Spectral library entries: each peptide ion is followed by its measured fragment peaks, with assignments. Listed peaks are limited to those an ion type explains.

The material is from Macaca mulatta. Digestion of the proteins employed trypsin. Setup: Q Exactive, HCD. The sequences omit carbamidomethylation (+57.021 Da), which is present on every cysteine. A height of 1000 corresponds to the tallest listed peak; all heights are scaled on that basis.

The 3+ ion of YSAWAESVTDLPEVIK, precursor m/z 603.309
{102.06, 97} E immonium;{129.10, 99} y1-H2O;{130.09, 87} y1-NH3;{136.08, 749} Y immonium;{147.11, 262} y1
{159.09, 246} W immonium;{173.13, 67} internal VT-CO;{183.11, 69} internal VT-H2O;{199.07, 84} internal ES-H2O;{201.09, 91} internal AE
{201.12, 269} internal VT;{217.08, 197} internal ES;{223.11, 220} a2;{227.10, 212} internal PE;{229.12, 123} internal DL
{233.09, 101} b2-H2O;{251.10, 72} b2;{258.12, 81} internal AW;{304.13, 77} b3-H2O;{326.17, 392} internal DLP
{330.16, 63} internal TDL;{359.26, 112} y3;{387.16, 77} internal WAE;{508.22, 82} b4;{585.36, 1000} y5
{698.44, 397} y6;{813.46, 389} y7;{914.52, 507} y8
Posterior probability: 99%

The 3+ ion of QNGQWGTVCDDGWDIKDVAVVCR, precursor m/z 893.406
{101.07, 227} a1;{159.09, 275} W immonium;{225.10, 325} b2-H2O;{226.08, 296} b2-NH3;{283.10, 247} b3-NH3
{411.16, 240} b4-NH3;{434.22, 165} y3;{530.31, 284} y9(2+);{533.29, 232} y4;{597.24, 297} b5-NH3
{604.32, 526} y5;{709.35, 173} y12(2+);{709.86, 212} y12(2+)+i;{818.42, 274} y7;{871.41, 163} b8
{887.40, 729} prec-H2O(3+);{904.40, 864} y15(2+);{946.50, 319} y8;{953.93, 218} y16(2+);{1004.45, 319} y17(2+)
{1032.97, 1000} y18(2+);{1059.59, 263} y9;{1126.01, 328} y19(2+)
Posterior probability: 99%

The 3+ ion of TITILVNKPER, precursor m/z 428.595
{102.06, 27} E immonium;{175.12, 83} y1;{185.16, 42} internal LV-CO;{187.14, 1000} a2;{197.13, 27} b2-H2O
{199.18, 29} internal IL-CO;{213.16, 35} internal LV;{215.14, 249} b2;{226.16, 23} internal KP;{227.18, 23} internal IL
{322.18, 45} y5(2+);{328.22, 61} internal ITI;{371.71, 27} y6(2+);{401.21, 90} y3;{529.31, 31} y4
{535.32, 117} y9(2+);{643.35, 129} y5;{742.42, 114} y6;{838.48, 27} y7-NH3;{855.50, 132} y7
Posterior probability: 98%

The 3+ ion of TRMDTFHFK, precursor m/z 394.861
{104.05, 95} M immonium;{110.07, 546} H immonium;{120.08, 1000} F immonium;{129.10, 238} y1-H2O;{130.09, 139} y1-NH3
{147.11, 259} y1;{216.12, 79} y3(2+);{241.13, 132} b2-NH3;{258.16, 112} b2;{276.17, 20} y2-H2O
{289.66, 50} y4(2+);{294.18, 174} y2;{303.14, 71} b5(2+);{340.18, 85} y5(2+);{386.18, 50} internal TFH
{388.86, 61} prec-H2O(3+);{389.19, 70} b3;{431.24, 161} y3;{445.20, 21} b7(2+);{504.22, 380} b4
{578.31, 77} y4;{587.26, 47} b5-H2O;{605.27, 139} b5;{724.34, 23} a6;{752.34, 131} b6
Posterior probability: 99%